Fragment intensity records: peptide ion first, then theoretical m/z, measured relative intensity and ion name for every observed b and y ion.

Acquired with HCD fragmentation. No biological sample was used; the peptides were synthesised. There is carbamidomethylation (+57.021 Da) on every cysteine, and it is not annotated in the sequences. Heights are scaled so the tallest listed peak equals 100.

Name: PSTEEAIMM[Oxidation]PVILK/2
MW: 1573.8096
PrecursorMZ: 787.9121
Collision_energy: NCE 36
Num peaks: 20
147.113 33 y1
185.092 42 b2
260.197 43 y2
286.140 16 b3
373.281 32 y3
415.182 32 b4
472.349 3 y4
544.225 22 b5
569.402 100 y5
615.262 45 b6
716.438 15 y6
728.346 28 b7
847.478 25 y7
859.387 14 b8
960.562 13 y8
1006.422 13 b9
1031.599 16 y9
1160.642 7 y10
1289.684 2 y11
1477.764 2 y13

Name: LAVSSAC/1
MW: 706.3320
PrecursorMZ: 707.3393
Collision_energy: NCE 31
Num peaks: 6
179.048 67 y1
250.086 69 y2
337.118 45 y3
424.150 100 y4
523.218 61 y5
529.298 40 b6

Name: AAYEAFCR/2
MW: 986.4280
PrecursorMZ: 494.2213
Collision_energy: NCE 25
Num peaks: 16
143.081 20 b2
175.119 6 y1
277.131 1 y4^2+
306.145 15 b3
335.150 8 y2
341.652 1 y5^2+
423.184 49 y6^2+
435.187 8 b4
458.703 3 y7^2+
482.218 35 y3
506.225 3 b5
553.255 100 y4
653.293 1 b6
682.298 72 y5
845.361 50 y6
916.398 5 y7

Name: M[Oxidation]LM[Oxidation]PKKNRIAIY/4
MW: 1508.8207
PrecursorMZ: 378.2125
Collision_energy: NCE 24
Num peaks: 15
182.081 100 y1
261.127 5 b2
295.165 3 y2
344.521 1 b8^3+
368.229 1 y9^3+
382.216 1 b9^3+
405.895 37 b10^3+
408.162 2 b3
417.241 2 y10^3+
443.590 45 b11^3+
454.936 4 y11^3+
516.278 1 b8^2+
551.840 2 y9^2+
572.820 1 b9^2+
608.339 53 b10^2+

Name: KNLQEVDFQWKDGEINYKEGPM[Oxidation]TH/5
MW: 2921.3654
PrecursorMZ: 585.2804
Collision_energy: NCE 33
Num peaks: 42
129.066 6 y2^2+
156.077 100 y1
242.648 4 b4^2+
243.145 9 b2
251.110 1 y4^2+
257.124 18 y2
279.621 1 y5^2+
307.169 7 b5^2+
344.142 3 y6^2+
356.229 20 b3
356.703 1 b6^2+
404.160 2 y3
408.189 8 y7^2+
484.288 16 b4
489.721 7 y8^2+
501.213 7 y4
511.256 1 b12^3+
545.587 1 y14^3+
546.743 9 y9^2+
558.234 18 y5
573.278 1 b14^3+
603.285 5 y10^2+
607.614 3 y15^3+
613.330 40 b5
650.300 2 y16^3+
687.277 13 y6
696.317 3 y12^2+
699.323 7 y17^3+
703.341 2 b17^3+
712.399 3 b6
737.665 10 y18^3+
753.830 6 y13^2+
770.688 3 y19^3+
815.372 7 y7
817.878 7 y14^2+
827.426 5 b7
840.412 2 b21^3+
856.388 1 y21^3+
889.423 2 b22^3+
910.917 4 y15^2+
978.435 3 y8
1092.478 2 y9

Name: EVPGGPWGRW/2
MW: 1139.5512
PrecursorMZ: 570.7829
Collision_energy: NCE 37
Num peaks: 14
205.097 3 y1
229.118 4 b2
351.180 13 y5^2+
361.198 1 y2
379.690 3 y6^2+
383.193 1 b4
418.220 14 y3
456.727 40 y8^2+
537.267 1 b6
604.299 14 y4
701.352 23 y5
758.373 41 y6
815.395 100 y7
912.448 58 y8

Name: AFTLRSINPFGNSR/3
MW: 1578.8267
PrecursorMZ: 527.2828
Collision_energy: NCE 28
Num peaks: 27
175.119 4 y1
219.113 23 b2
262.151 1 y2
290.646 1 y5^2+
295.176 1 b5^2+
320.160 5 b3
338.692 1 b6^2+
339.172 89 y6^2+
376.194 3 y3
395.235 1 b7^2+
396.193 7 y7^2+
433.215 57 y4
452.256 5 b8^2+
500.782 4 b9^2+
574.302 7 y10^2+
580.284 21 y5
589.346 1 b5
630.844 15 y11^2+
659.849 1 b12^2+
676.378 5 b6
677.337 43 y6
681.368 100 y12^2+
754.902 5 y13^2+
789.462 8 b7
791.379 6 y7
903.505 23 b8
991.496 1 y9

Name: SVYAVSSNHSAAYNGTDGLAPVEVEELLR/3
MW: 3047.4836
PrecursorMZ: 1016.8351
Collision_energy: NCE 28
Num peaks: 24
175.119 6 y1
187.108 3 b2
288.203 3 y2
350.171 9 b3
401.287 3 y3
421.208 11 b4
520.277 3 b5
530.330 2 y4
542.306 26 y9^2+
577.824 9 y10^2+
659.372 7 y5
758.441 7 y6
887.483 12 y7
891.390 5 b18^2+
986.552 8 y8
1083.604 100 y9
1103.512 6 b11
1154.642 38 y10
1174.549 13 b12
1265.114 5 y24^2+
1324.747 10 y12
1337.612 11 b13
1439.774 9 y13
1451.655 5 b14

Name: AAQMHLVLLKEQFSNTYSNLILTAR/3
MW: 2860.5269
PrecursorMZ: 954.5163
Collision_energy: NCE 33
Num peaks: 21
136.074 32 imm Y
143.081 9 b2
175.119 38 y1
271.140 55 b3
347.204 21 y3
460.288 44 y4
539.240 62 b5
573.372 26 y5
617.852 18 b11^2+
652.324 76 b6
686.456 19 y6
751.392 96 b7
800.499 33 y7
864.476 70 b8
887.531 100 y8
977.560 47 b9
1050.594 69 y9
1151.642 55 y10
1265.685 37 y11
1352.717 87 y12
1499.785 47 y13

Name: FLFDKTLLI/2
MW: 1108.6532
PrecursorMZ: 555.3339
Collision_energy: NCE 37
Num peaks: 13
132.102 70 y1
245.186 42 y2
261.160 100 b2
408.228 6 b3
523.255 13 b4
587.413 13 y5
651.350 14 b5
702.440 17 y6
752.398 41 b6
849.508 28 y7
865.482 23 b7
962.592 4 y8
978.566 4 b8